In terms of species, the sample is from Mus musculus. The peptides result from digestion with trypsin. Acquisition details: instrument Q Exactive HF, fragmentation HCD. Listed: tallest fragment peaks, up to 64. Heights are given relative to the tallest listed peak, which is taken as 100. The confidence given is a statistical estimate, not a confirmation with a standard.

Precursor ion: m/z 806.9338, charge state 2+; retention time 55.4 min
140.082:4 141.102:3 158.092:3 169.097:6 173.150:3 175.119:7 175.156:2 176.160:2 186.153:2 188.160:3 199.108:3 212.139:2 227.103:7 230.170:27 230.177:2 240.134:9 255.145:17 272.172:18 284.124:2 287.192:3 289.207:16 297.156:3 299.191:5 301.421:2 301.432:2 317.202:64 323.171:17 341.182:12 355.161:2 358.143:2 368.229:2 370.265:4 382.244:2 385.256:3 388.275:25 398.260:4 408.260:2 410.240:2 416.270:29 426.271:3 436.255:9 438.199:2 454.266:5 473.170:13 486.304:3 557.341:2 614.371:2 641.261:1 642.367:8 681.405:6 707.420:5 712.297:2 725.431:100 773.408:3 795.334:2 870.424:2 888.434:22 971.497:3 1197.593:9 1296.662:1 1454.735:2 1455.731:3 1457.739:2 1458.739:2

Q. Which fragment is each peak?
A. 175.119 [y1], 272.172 [y2], 385.256 [y3], 486.304 [y4], 557.341 [y5], 725.431 [y7], 971.497 [y9], 1197.593 [y11], 1296.662 [y12], 317.202 [b1], 416.270 [b2], 642.367 [b4], 773.408 [b5], 888.434 [b6], 158.092 [y1-NH3], 255.145 [y2-NH3], 368.229 [y3-NH3], 707.420 [y7-H2O], 398.260 [b2-H2O], 870.424 [b6-H2O], 289.207 [a1], 388.275 [a2], 614.371 [a4], 141.102 [int(PA-CO)], 169.097 [int(PA)], 199.108 [int(PE-CO)], 227.103 [int(PE)], 240.134 [int(PAA)], 284.124 [int(DPA)], 341.182 [int(PAAT)], 355.161 [int(DPAA)], 358.143 [int(PEM)], 454.266 [int(PAATI)], 473.170 [int(PEMD)], 641.261 [int(PEMDPA)], 230.170 [whole tag]

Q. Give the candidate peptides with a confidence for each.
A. {"(tmt)-SVPEMDPAATIPR": "confident"}

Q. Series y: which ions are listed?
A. y1, y2, y3, y4, y5, y7, y9, y11 and y12.